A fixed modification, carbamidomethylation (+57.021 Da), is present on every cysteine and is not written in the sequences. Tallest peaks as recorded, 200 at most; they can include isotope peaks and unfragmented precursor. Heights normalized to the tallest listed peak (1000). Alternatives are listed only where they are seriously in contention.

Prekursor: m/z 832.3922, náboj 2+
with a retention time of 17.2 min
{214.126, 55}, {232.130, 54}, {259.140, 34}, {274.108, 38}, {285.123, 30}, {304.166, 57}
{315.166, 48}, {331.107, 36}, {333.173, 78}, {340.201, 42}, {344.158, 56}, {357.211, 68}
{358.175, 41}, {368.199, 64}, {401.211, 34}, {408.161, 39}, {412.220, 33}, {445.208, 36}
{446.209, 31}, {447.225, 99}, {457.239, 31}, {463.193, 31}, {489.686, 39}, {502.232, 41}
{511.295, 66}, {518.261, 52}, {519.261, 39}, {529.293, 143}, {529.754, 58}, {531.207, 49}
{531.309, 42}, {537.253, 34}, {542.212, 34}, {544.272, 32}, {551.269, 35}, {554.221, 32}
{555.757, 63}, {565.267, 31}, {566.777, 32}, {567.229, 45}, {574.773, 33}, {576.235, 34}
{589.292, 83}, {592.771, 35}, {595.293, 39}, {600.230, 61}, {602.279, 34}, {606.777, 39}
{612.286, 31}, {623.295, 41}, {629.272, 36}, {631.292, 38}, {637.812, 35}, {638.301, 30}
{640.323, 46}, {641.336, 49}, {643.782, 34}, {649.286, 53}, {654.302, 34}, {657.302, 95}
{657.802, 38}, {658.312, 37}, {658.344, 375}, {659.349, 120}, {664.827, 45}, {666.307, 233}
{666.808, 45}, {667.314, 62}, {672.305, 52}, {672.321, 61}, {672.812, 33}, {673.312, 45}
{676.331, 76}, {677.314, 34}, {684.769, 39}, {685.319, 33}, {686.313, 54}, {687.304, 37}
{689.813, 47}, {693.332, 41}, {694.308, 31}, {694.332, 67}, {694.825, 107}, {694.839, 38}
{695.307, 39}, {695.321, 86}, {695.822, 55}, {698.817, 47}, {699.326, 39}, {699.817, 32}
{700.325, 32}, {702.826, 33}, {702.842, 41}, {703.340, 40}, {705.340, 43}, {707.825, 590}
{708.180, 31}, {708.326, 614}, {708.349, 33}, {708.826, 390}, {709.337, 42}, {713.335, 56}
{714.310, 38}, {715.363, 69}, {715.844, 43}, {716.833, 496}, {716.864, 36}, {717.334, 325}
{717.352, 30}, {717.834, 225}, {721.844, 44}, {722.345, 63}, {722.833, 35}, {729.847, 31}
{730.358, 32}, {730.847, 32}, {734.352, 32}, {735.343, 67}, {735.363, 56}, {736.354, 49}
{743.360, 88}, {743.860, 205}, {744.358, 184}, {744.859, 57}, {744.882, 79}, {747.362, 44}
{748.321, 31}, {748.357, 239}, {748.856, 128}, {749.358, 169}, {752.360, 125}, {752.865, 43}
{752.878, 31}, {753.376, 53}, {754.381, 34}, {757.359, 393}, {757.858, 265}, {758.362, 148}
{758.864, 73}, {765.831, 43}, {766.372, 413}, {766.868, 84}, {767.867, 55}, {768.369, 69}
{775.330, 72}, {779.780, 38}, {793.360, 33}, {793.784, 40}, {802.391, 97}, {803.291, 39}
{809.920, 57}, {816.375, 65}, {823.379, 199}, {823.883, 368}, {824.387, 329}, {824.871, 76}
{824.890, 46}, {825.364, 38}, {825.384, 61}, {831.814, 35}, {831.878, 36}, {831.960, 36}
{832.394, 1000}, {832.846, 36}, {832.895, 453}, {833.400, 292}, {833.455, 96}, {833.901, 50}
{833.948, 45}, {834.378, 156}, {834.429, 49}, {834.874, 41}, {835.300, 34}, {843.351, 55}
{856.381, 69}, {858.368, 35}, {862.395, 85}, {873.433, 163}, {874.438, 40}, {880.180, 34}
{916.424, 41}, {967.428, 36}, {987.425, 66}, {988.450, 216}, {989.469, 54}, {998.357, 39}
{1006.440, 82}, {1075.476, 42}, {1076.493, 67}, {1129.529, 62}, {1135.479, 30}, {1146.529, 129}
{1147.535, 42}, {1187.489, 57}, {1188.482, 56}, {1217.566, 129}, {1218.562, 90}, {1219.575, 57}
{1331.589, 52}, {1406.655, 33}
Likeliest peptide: VKETAADSADSAANTVN - almost certain, 99%
PTMs: none; Chemical formula: C66H110N20O30; Calculated mass: 1662.7697 Da; Precursor error: +0.1 ppm; Bond coverage: 12 of 16; Measured neutral mass: 1662.770 Da
Peak assignments:
  232.130 y2
  333.173 y3
  447.225 y4
  518.261 y5
  589.292 y6
  676.331 y7
  862.395 y9
  1135.479 y12
  357.211 b3
  529.293 b5
  715.363 b7
  802.391 b8
  873.433 b9
  988.450 b10
  1075.476 b11
  1146.529 b12
  1217.566 b13
  1331.589 b14
  666.307 b14^2+
  716.833 b15^2+
  766.372 b16^2+
  315.166 y3-H2O
  511.295 b5-H2O
  657.302 b14-H2O^2+
  707.825 b15-H2O^2+
  708.326 b15-NH3^2+
  757.359 b16-H2O^2+
  823.379 parent-H2O^2+
  823.883 parent-NH3^2+
  832.394 parent^2+
  344.158 int SAAN
  358.175 int AANT
  657.802 b14-H2O^2+ isotope
  666.808 b14^2+ isotope
  667.314 b14^2+ 2nd isotope
  708.826 b15-NH3^2+ isotope
  717.334 b15^2+ isotope
  717.834 b15^2+ 2nd isotope
  757.858 b16-H2O^2+ isotope
  758.362 b16-H2O^2+ 2nd isotope
  758.864 b16-H2O^2+ 3rd isotope
  766.868 b16^2+ isotope
  824.387 parent-NH3^2+ isotope
  824.890 parent-NH3^2+ 2nd isotope
  832.895 parent^2+ isotope
  833.400 parent^2+ 2nd isotope
  833.901 parent^2+ 3rd isotope
  874.438 b9 isotope
  1147.535 b12 isotope
  1218.562 b13 isotope
  1219.575 b13 2nd isotope

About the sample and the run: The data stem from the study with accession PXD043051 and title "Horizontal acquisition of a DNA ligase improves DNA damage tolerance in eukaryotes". The specimen is from Adineta vaga. Conditions of this sample: material: whole animal soluble protein extract. Digestion of the proteins employed trypsin. The spectra were recorded on timsTOF Pro.